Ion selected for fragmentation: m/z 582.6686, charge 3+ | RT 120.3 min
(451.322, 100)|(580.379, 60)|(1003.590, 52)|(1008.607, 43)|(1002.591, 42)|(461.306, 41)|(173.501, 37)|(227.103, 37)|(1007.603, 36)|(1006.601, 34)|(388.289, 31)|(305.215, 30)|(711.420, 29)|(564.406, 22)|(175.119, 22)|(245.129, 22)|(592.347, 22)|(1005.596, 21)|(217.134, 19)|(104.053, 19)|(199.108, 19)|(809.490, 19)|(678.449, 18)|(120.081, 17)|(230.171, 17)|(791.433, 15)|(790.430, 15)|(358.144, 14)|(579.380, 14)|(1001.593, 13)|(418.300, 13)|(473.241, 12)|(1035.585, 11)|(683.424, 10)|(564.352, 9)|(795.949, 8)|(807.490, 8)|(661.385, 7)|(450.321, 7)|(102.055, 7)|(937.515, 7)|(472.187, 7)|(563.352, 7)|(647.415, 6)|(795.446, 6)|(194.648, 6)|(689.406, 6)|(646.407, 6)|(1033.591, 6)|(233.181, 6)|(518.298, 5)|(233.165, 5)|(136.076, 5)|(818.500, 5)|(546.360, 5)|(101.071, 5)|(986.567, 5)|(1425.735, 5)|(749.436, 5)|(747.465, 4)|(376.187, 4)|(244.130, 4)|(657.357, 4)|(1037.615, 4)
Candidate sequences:
  FK(+304.21)MPEMNIK(+304.21), probability 99%
PTMs: a TMTpro tag on K2 and a TMTpro tag on K9 | Molecular formula: C67[13C]14H134N14[15N]4O19S2 | Share of listed intensity explained: 35% | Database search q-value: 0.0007 | Protein: AHNAK nucleoprotein (Ahnak, E9Q616) | Species: Mus musculus | Observed mass: 1744.984 Da
Labelled peaks:
451.32 y1
564.41 y2
678.45 y3
809.49 y4
1035.59 y6
518.30 y6++
580.38 b2
711.42 b3
937.52 b5
563.35 b2-NH3
683.42 a3
358.14 int(MPE)
472.19 int(PEMN)
102.06 imm E
104.05 imm M
120.08 imm F
305.22 whole tag

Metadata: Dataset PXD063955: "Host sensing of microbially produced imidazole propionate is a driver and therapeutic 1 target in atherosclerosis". Taxon: Mus musculus. Proteins were cut into peptides with trypsin. The instrument in this experiment was Orbitrap Fusion; ions were fragmented by HCD.